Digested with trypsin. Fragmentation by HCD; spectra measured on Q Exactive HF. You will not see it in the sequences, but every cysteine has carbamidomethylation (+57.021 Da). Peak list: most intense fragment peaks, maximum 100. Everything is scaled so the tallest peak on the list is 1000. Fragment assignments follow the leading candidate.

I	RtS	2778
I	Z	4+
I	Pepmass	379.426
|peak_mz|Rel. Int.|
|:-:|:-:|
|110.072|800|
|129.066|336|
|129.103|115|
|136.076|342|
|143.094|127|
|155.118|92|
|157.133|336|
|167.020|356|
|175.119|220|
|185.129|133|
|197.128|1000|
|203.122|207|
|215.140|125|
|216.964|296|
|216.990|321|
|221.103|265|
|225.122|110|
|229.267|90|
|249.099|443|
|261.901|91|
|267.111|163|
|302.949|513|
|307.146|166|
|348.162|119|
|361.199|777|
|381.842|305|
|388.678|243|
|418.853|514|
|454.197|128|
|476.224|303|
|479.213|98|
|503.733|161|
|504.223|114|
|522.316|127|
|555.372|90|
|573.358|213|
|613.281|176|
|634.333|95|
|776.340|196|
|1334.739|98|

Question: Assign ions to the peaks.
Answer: 110.072 (immonium H) | 136.076 (immonium Y) | 175.119 (y1) | 215.140 (a2) | 225.122 (b2-H2O) | 307.146 (y4^2+) | 361.199 (y2) | 381.842 (y8^3+) | 388.678 (y5^2+) | 454.197 (y6^2+) | 476.224 (y3) | 503.733 (y7^2+) | 613.281 (y4) | 776.340 (y5)

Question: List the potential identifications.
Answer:
1. EIEHVMYHDWR (confidence 0.99)

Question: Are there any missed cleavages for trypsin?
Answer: None were missed.

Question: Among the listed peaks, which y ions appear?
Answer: y1, y2, y3, y4, y5, y6, y7 and y8.

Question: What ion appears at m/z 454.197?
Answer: The ion observed at m/z 454.197 is y6^2+. It represents the last 6 residues (MYHDWR), charge 2+.